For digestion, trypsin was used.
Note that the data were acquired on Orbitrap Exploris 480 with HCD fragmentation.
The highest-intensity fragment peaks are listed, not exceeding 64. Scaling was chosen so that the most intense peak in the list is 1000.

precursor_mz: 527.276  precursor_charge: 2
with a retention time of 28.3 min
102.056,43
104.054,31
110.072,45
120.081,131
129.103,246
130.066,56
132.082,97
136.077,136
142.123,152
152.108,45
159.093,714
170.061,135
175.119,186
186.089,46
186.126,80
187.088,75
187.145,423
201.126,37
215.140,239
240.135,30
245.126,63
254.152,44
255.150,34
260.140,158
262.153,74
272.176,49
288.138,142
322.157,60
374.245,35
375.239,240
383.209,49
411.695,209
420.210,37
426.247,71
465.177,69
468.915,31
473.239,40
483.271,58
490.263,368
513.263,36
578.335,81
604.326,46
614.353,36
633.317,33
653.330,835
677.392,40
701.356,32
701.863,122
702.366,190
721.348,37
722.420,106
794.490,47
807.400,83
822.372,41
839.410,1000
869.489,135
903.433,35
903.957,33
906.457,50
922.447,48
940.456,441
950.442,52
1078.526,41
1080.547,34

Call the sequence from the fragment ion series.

The precursor at m/z 527.276, charge 2+, has a neutral mass of 1052.537 Da.

From a start of water plus a proton (19.018), the y ions read from the C-terminal end:
y1 175.119: +156.101 = R
y2 262.153: +87.034 = S
y3 375.239: +113.086 = L/I
y4 490.263: +115.024 = D
y5 653.330: +163.067 = Y
y6 839.410: +186.080 = W
y7 940.456: +101.046 = T
MH+ exceeds the last y ion by 113.09, corresponding to L/I

The peptide comes out as ITWYDISR, calculated mass 1052.529 Da. The masses do not tell L from I, so that choice is not read from the ladders.

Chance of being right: 99%
Marked peaks: 175.12 [y1]; 262.15 [y2]; 375.24 [y3]; 490.26 [y4]; 653.33 [y5]; 839.41 [y6]; 420.21 [y6^2+]; 940.46 [y7]; 215.14 [b2]; 245.13 [y2-NH3]; 473.24 [y4-NH3]; 822.37 [y6-NH3]; 411.70 [y6-NH3^2+]; 922.45 [y7-H2O]; 383.21 [b3-H2O]; 187.15 [a2]; 201.13 [int. IS]; 260.14 [int. TW-CO]; 288.14 [int. TW]; 465.18 [int. WYD]; 136.08 [Imm-Y]; 159.09 [Imm-W]